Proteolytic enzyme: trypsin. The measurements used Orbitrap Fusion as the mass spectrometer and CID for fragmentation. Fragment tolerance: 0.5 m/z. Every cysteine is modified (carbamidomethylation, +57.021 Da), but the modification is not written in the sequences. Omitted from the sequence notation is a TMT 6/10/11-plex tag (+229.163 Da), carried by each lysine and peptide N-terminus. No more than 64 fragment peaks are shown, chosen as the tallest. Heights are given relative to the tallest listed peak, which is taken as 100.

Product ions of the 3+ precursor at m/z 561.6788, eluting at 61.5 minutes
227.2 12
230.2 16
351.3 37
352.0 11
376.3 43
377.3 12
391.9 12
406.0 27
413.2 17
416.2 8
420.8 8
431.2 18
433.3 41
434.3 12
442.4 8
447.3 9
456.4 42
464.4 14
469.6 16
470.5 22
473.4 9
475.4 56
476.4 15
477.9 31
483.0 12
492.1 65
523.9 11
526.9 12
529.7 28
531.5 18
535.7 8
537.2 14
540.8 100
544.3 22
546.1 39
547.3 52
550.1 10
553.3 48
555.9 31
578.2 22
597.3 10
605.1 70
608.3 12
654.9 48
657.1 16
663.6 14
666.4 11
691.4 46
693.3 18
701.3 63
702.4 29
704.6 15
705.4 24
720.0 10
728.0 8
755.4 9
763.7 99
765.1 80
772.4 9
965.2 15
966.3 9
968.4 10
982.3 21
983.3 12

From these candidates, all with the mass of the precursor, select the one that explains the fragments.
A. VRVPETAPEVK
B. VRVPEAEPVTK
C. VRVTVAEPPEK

Option: A; peptide: VRVPETAPEVK. Matched b and y ions per candidate: 13 for A, 4 for B and 3 for C.

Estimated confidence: 99%
Labelled peaks:
351.3,y4++
376.3,y1+
377.3,y1+ 13C
406.0,b5++
456.4,b6++
475.4,y2+
476.4,y2+ 13C
483.0,b7-H2O++
492.1,b7++
531.5,b8-H2O++
540.8,b8++
555.9,precursor-H2O+++
605.1,b9++
654.9,b10++
701.3,y4+
702.4,y4+ 13C
772.4,y5+